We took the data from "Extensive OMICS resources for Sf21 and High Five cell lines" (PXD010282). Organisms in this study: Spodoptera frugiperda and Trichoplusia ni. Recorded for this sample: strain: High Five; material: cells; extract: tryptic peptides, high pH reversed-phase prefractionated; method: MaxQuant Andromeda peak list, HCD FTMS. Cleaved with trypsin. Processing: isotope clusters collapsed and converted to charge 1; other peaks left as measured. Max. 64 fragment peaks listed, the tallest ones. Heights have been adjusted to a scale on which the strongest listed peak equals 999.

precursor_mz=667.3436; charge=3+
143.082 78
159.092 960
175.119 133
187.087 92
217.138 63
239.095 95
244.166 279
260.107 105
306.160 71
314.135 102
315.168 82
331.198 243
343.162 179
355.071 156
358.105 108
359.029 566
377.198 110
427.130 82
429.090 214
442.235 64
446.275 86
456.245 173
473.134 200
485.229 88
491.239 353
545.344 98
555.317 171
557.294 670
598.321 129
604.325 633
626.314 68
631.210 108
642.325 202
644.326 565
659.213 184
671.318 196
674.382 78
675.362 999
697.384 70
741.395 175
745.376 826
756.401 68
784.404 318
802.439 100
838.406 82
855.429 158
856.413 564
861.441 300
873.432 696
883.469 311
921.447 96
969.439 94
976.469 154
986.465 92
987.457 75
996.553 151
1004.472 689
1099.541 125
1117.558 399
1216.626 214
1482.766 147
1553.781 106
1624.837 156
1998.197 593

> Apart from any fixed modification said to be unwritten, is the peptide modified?
Yes, it has deamidation on N4.

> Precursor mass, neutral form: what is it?
A neutral mass of 1999.009 Da follows from (m/z − 1.00728) × 3.

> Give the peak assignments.
* 244.166 = y2
* 331.198 = y3
* 557.294 = y5
* 644.326 = y6
* 745.376 = y7
* 873.432 = y8
* 1004.472 = y9
* 1117.558 = y10
* 1216.626 = y11
* 143.082 = b2
* 671.318 = b7
* 784.404 = b8
* 883.469 = b9
* 996.553 = b10
* 442.235 = y4-H2O
* 626.314 = y6-H2O
* 855.429 = y8-H2O
* 856.413 = y8-NH3
* 986.465 = y9-H2O
* 1099.541 = y10-H2O
* 756.401 = a8
* 260.107 = internal-MQ
* 314.135 = internal-SPE
* 343.162 = internal-N[Deamidated]GGL
* 159.092 = imm W

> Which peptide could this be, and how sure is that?
AAWN[Deamidated]GGLIVLMQTSPESPK
Confidence: good, 90%

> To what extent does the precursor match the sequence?
The calculated m/z equals 667.3434; accordingly, the error equals +0.3 ppm.